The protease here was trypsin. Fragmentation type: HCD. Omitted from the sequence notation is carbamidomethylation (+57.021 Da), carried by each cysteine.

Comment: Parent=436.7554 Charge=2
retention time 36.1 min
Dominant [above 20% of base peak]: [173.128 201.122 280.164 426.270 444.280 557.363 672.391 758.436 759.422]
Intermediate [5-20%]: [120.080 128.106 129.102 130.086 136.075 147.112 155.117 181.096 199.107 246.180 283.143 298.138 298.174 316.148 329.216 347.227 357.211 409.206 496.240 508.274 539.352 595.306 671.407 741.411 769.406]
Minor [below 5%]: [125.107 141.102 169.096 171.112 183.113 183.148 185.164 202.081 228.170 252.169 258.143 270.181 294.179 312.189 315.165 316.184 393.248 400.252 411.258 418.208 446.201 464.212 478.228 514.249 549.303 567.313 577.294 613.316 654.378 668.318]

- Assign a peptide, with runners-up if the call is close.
  ISN[Deamidated]LPTVK (99%)

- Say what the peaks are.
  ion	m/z
y1	147.112
y2	246.180
y3	347.227
y4	444.280
y5	557.363
y6	672.391
y7	759.422
b2	201.122
b3	316.148
y1-H2O	129.102
y1-NH3	130.086
y2-H2O	228.170
y3-H2O	329.216
y4-H2O	426.270
y5-H2O	539.352
y5-H2O^2+	270.181
y6-H2O	654.378
y7-H2O	741.411
b2-H2O	183.113
b3-H2O	298.138
b5-H2O	508.274
a2	173.128
PT-CO internal	171.112
PT-H2O internal	181.096
PT internal	199.107
PTV-H2O internal	280.164
LPT-H2O internal	294.179
PTV internal	298.174
LPT internal	312.189
LPTV internal	411.258

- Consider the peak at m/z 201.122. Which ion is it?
  Ion b2 is the peak at m/z 201.122: the first 2 residues (IS), charge 1+.

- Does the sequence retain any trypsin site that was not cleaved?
  It has none.

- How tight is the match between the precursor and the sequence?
  Using the theoretical m/z of 436.7580, one obtains an error of -6.0 ppm.